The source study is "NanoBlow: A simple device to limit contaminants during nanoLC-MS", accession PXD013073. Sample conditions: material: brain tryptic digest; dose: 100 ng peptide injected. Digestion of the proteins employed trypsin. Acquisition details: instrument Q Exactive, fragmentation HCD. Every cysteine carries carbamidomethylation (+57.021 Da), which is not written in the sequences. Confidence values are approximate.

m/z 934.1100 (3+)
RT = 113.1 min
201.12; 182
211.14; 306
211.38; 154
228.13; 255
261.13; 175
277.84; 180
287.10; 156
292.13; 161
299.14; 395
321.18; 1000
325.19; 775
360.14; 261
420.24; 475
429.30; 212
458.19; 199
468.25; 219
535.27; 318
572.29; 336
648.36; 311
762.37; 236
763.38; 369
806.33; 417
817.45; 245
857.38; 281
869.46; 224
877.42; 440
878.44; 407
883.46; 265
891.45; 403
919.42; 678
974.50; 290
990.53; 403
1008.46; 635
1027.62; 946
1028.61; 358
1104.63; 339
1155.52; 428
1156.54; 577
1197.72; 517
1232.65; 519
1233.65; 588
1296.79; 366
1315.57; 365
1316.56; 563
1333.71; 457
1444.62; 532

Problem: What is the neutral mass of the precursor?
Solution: 2799.308 Da, obtained as 3 × (m/z − 1.00728).

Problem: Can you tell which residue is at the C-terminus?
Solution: The residue is lysine (K).

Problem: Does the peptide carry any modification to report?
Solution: Yes, modified as follows: oxidation on M2.

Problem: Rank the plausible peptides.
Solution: LM(ox)SANASDLPLNIECFMNDLDVSSK
Conf.: 99%
Other contenders: none

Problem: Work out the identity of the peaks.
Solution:
ion	m/z
y(3)+	321.18
y(4)+	420.24
y(5)+	535.27
y(6)+	648.36
y(7)+	763.38
y(8)+	877.42
y(9)+	1008.46
y(10)+	1155.52
y(11)+	1315.57
y(12)+	1444.62
b(2)+	261.13
b(8)+	806.33
b(9)+	919.42
internal PLN	325.19
internal NDLD	458.19
y(11)+ isotope	1316.56

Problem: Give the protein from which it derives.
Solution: Heat shock 70 kDa protein 4L (Hspa4l, P48722), residues 276 to 300.

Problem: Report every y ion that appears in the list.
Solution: y3, y4, y5, y6, y7, y8, y9, y10, y11 and y12.

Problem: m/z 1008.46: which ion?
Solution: Ion: y(9)+. m/z: 1008.46. Corresponds to the last 9 residues (MNDLDVSSK), charge 1+.

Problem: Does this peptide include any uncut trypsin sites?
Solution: Missed sites: 0.